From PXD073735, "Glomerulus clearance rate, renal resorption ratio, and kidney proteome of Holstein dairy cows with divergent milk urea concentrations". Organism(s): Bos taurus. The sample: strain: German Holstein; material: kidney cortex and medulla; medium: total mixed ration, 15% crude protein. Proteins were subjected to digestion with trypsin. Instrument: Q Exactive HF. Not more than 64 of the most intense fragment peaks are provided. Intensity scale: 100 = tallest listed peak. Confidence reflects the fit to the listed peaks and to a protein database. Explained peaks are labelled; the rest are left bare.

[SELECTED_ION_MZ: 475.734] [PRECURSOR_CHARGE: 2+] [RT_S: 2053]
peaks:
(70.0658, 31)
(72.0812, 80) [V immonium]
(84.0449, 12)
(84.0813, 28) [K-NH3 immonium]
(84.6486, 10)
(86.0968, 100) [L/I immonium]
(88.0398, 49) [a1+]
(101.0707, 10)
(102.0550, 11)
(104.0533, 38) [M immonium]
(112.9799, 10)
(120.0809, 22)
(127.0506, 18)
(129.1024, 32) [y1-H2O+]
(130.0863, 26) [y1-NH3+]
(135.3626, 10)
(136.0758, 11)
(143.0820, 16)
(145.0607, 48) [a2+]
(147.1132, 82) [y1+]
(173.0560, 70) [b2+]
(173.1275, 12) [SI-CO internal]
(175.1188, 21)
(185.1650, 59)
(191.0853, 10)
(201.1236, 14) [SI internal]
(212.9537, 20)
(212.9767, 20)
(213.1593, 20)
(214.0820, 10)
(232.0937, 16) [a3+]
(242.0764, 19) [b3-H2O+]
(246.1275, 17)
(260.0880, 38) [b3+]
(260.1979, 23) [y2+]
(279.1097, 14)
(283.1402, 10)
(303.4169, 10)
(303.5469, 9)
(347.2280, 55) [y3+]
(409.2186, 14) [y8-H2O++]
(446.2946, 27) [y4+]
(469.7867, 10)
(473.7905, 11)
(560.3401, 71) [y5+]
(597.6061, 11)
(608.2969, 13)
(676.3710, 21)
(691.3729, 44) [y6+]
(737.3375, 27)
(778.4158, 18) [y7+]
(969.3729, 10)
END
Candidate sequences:
#1 DGSMNVSIK	secure
Modified residues: none
Molecular formula: C38H67N11O15S
Theoretical neutral mass: 949.4539 Da
Share of listed intensity explained: 65%
Bond coverage: 7 of 8
Source protein: Vacuolar protein sorting 13 homolog C (VPS13C, E1BPX1)
Location: 1984-1992
Order not fixed by the main ion series: D1-G2